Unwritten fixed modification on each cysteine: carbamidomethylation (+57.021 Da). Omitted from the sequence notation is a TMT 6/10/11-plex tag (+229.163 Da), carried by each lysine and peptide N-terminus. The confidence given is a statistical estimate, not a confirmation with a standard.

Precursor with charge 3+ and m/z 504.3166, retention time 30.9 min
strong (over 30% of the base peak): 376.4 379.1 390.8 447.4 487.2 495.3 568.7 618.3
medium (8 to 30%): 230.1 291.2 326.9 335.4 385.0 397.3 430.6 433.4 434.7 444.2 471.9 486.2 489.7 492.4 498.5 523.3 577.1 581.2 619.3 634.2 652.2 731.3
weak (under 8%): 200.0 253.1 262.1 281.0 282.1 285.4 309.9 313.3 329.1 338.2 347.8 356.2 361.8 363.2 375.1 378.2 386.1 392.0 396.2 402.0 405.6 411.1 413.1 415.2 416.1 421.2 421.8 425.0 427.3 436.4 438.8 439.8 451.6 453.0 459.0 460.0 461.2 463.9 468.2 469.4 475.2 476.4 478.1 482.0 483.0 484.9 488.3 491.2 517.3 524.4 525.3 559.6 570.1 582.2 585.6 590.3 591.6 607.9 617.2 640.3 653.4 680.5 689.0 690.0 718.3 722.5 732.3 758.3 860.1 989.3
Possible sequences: {"TLHAQIIEK": "99%"}
Modified residues: only the fixed ones
Monoisotopic mass: 1509.9285 Da
Backbone bonds with an ion: 6 of 8
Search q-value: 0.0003
From protein: Angiomotin (AMOT, Q4VCS5)
Precursor neutral mass: 1509.928 Da
Peak identities: {"b3++": 291.2, "b4++": 326.9, "y1+": 376.4, "b5++": 390.8, "y5++": 430.6, "b2+": 444.2, "b6++": 447.4, "precursor-H2O+++": 498.5, "b8++": 568.7, "b3+": 581.2, "b3+ M+1": 582.2, "y3+": 618.3, "y3+ M+1": 619.3, "b4-H2O+": 634.2, "b4+": 652.2, "b4+ M+1": 653.4, "y4+": 731.3, "y4+ M+1": 732.3}

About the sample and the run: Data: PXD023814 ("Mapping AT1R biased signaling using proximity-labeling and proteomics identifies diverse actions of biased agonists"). Sample: Homo sapiens. The sample: material: cells (streptavidin-enriched proximity-labeled proteins); genotype: doxycycline-inducible AT1R-APEX overexpression; extract: biotin-streptavidin enrichment; method: TMT multiplexed labeling, Orbitrap. Digest: trypsin. The fragments were produced by CID. Fragment masses are of low resolution, good to about 0.5 m/z.